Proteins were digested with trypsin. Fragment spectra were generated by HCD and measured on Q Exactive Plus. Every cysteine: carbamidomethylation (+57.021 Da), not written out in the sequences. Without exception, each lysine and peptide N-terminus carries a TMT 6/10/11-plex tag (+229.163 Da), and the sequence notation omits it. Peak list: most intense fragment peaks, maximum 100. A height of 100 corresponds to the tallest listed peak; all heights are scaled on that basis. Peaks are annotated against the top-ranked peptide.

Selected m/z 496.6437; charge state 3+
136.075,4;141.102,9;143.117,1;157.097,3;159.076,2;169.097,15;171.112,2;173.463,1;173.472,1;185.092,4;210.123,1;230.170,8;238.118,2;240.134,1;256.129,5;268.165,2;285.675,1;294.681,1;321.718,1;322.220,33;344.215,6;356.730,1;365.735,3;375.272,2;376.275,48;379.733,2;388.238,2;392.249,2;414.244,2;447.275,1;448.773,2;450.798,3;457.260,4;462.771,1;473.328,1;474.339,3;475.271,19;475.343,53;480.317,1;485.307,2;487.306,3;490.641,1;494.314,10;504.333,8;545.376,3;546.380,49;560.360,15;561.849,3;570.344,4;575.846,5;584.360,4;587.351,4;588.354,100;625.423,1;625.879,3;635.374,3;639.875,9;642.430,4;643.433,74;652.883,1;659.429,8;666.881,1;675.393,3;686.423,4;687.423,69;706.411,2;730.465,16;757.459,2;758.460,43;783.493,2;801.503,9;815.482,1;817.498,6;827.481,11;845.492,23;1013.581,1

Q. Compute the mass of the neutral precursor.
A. Evaluating 3 × (m/z − 1.00728) gives 1486.909 Da.

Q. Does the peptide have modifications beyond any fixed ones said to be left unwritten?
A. Negative.

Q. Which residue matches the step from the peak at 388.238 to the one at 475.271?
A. Difference 87.033, in line with serine (S) (residue mass 87.032).

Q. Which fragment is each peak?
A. 376.28 -> y1 +K, 475.34 -> y2 +V, 546.38 -> y3 +A, 643.43 -> y4 +P, 322.22 -> y4++, 730.47 -> y5 +S, 365.74 -> y5++, 801.50 -> y6 +A, 388.24 -> b2 +GT, 475.27 -> b3 +S, 588.35 -> b4 +L, 687.42 -> b5 +V, 758.46 -> b6 +A, 845.49 -> b7 +S, 1013.58 -> b9 +PA, 625.42 -> y4-H2O, 356.73 -> y5-H2O++, 783.49 -> y6-H2O, 392.25 -> y6-H2O++, 457.26 -> b3-H2O, 570.34 -> b4-H2O, 827.48 -> b7-H2O, 447.28 -> a3, 560.36 -> a4, 659.43 -> a5, 817.50 -> a7, 490.64 -> precursor-H2O+++, 141.10 -> internal PA-CO, 143.12 -> internal VA-CO, 157.10 -> internal SP-CO, 159.08 -> internal AS, 169.10 -> internal PA, 171.11 -> internal VA, 185.09 -> internal SP, 238.12 -> internal ASP-H2O, 256.13 -> internal ASP, 268.17 -> internal PAV, 230.17 -> intact tag

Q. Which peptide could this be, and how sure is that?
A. GTSLVASPAVK, confident, 99%

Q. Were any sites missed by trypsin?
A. None were missed.